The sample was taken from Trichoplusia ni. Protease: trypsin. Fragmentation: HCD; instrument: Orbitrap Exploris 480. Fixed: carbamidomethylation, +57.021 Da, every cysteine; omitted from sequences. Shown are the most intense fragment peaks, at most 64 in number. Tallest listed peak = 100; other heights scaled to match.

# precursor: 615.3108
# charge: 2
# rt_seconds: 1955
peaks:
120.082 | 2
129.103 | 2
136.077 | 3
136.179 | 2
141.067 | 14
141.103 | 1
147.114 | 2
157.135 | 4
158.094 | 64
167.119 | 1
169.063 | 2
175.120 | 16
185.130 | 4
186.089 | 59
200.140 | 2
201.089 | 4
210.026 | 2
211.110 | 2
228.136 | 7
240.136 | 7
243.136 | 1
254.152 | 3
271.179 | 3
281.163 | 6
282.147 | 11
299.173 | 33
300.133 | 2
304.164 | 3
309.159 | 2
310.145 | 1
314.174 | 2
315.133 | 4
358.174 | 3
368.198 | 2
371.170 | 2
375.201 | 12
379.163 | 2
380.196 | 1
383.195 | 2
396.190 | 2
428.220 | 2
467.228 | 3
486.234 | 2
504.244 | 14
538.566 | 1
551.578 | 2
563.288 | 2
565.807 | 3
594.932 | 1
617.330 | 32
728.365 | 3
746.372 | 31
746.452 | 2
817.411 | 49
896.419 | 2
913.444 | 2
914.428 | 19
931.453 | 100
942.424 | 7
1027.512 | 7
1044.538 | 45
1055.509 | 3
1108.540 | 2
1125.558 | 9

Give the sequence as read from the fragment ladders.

The 2+ precursor ion, m/z 615.3108, has neutral mass 1228.607 Da.

y series (read from the C-terminus; start 19.018, water plus a proton):
y1 175.120: +156.102 = R
y2 304.164: +129.044 = E
y3 375.201: +71.037 = A
y4 504.244: +129.043 = E
y5 617.330: +113.086 = L/I
y6 746.372: +129.042 = E
y7 817.411: +71.039 = A
y8 931.453: +114.042 = N
y9 1044.538: +113.085 = L/I
What is left from the last y ion to MH+: 185.08 = maybe A + N, or G + Q; order not shown

b series, read from the N-terminus, starting from a proton (1.007):
b2 186.089: +185.082 = maybe A + N, or G + Q; order not shown
b3 299.173: +113.084 = L/I
b ion 1055.509: +756.336 = an open gap
Remaining mass between the last b ion and MH+ - H2O: 156.09 = R

Partial sequence: <185.082>LNAELEAER. I and L are not distinguished.

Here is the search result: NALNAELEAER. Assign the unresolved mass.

185.082 = NA (calculated 185.080)
Peptide mass: 1228.605 Da (calculated).

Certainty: secure, 99%
Assignments: 175.12 is y_1, 304.16 is y_2, 375.20 is y_3, 504.24 is y_4, 617.33 is y_5, 746.37 is y_6, 817.41 is y_7, 931.45 is y_8, 1044.54 is y_9, 186.09 is b_2, 299.17 is b_3, 1055.51 is b_10, 358.17 is y_3-NH3, 486.23 is y_4-H2O, 728.37 is y_6-H2O, 913.44 is y_8-H2O, 914.43 is y_8-NH3, 1027.51 is y_9-NH3, 169.06 is b_2-NH3, 281.16 is b_3-H2O, 282.15 is b_3-NH3, 396.19 is b_4-NH3, 467.23 is b_5-NH3, 158.09 is a_2, 271.18 is a_3, 157.14 is int. AL-CO, 185.13 is int. AL, 200.14 is int. LN-CO, 201.09 is int. AE, 228.14 is int. LN, 243.14 is int. EL, 314.17 is int. AEL, 315.13 is int. NAE, 428.22 is int. LNAE